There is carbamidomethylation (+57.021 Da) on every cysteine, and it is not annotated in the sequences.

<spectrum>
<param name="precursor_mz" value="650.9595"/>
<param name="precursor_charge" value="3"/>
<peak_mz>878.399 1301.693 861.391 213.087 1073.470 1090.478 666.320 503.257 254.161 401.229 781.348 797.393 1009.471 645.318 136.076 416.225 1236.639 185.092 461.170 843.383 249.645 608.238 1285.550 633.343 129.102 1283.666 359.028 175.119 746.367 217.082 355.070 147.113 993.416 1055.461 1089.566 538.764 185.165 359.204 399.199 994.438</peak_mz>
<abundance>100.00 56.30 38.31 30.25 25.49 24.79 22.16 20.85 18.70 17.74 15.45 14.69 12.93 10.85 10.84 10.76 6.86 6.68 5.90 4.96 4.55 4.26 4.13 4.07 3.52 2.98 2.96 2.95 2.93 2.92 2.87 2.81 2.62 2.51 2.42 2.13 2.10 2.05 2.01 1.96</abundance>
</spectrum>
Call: RPFPM(ox)TDPDPDYSGPSR [confident, 99%]
PTMs: oxidation on M5 | Elemental formula: C84H123N23O29S | Calculated monoisotopic mass: 1949.8578 Da | Precursor error: -0.6 ppm | Bond coverage: 13 of 16 | Precursor neutral mass: 1949.857 Da | Residues whose order the peaks leave open: R1-P2, P8-D9, P15-S16
Peak annotations:
* 136.08 = imm Y
* 175.12 = y1
* 185.09 = internal PS
* 213.09 = internal DP
* 217.08 = internal TD
* 249.65 = b4^2+
* 254.16 = b2
* 359.20 = y3
* 399.20 = y4-17
* 401.23 = b3
* 416.23 = y4
* 461.17 = internal PM(ox)TD
* 503.26 = y5
* 645.32 = b5
* 666.32 = y6
* 746.37 = b6
* 781.35 = y7
* 797.39 = b7-64
* 843.38 = b7-18
* 861.39 = b7
* 878.40 = y8
* 1009.47 = b9-64
* 1055.46 = b9-18
* 1073.47 = b9
* 1090.48 = y10
* 1285.55 = b11

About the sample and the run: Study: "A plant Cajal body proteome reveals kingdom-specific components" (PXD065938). Sample from Nicotiana benthamiana. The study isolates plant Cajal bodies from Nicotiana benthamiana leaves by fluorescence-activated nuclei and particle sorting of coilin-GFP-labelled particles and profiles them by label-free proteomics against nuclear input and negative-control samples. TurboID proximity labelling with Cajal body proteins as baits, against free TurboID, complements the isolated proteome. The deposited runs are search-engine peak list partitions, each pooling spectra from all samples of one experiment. Sample conditions: material: leaf nuclear fractions and isolated Cajal bodies; extract: fluorescence-activated sorted nuclei and particles, crosslink reversed; method: label-free, Orbitrap Exploris 480, top20 HCD; pooled peak list. Digestion of the proteins employed trypsin. The software merged each recognised isotope cluster into one peak at charge 1.